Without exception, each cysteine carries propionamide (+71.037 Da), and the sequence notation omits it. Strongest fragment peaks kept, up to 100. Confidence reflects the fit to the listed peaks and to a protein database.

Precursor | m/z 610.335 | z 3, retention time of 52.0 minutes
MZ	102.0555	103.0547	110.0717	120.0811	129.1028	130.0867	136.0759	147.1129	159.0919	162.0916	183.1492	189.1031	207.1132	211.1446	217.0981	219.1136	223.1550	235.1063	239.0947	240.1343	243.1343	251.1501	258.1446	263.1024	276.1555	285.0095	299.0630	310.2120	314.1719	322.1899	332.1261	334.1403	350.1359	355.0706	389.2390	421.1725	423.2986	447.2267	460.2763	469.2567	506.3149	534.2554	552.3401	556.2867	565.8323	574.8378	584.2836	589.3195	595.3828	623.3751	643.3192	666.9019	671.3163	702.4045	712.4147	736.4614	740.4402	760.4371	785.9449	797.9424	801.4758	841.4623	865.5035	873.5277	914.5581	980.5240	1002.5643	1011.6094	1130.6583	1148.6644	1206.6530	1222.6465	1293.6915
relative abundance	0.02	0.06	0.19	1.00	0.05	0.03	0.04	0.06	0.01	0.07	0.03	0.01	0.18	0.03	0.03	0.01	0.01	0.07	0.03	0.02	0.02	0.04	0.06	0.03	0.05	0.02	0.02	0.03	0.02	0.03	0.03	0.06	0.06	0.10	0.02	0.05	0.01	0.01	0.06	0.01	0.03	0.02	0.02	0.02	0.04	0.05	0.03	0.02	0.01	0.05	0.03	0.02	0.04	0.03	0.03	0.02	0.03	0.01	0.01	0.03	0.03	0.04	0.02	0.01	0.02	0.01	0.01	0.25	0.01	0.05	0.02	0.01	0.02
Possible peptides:
  FSDFALHPLVLEALEK 99%
Modifications: none | Elemental formula: C87H133N19O24 | Share of listed intensity explained: 81% | Backbone bonds with an ion: 14 of 15 | Residues whose order the peaks leave open: A5-L6
What each peak is:
120.0811: imm(F)
1011.6094: y9
110.0717: imm(H)
207.1132: a2
235.1063: b2
350.1359: b3
147.1129: y1
334.1403: int(DFA)
258.1446: y2-H2O
460.2763: y4
276.1555: y2
421.1725: int(SDFA)
623.3751: int(PLVLEA)
129.1028: y1-H2O
1148.6644: y10
574.8378: y10^2+
841.4623: y15^2+
565.8323: y10-H2O^2+
251.1501: int(LH)
130.0867: y1-NH3
263.1024: int(DF)
797.9424: y14^2+
310.2120: int(PLV)
332.1261: b3-H2O
801.4758: y7
211.1446: int(PL)
702.4045: y6
506.3149: y9^2+
322.1899: int(ALH)
183.1492: int(PL-CO)
217.0981: b2-H2O
740.4402: y13^2+
914.5581: y8
552.3401: int(PLVLE)
589.3195: y5
243.1343: int(LE)
389.2390: y3
102.0555: imm(E)
314.1719: int(LEA)
666.9019: y12^2+
223.1550: int(LH-CO)
469.2567: int(FALH)
447.2267: int(DFAL)
219.1136: int(FA)
1130.6583: y10-H2O
423.2986: int(PLVL)

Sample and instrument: The protease here was trypsin. Acquisition was done on Q Exactive.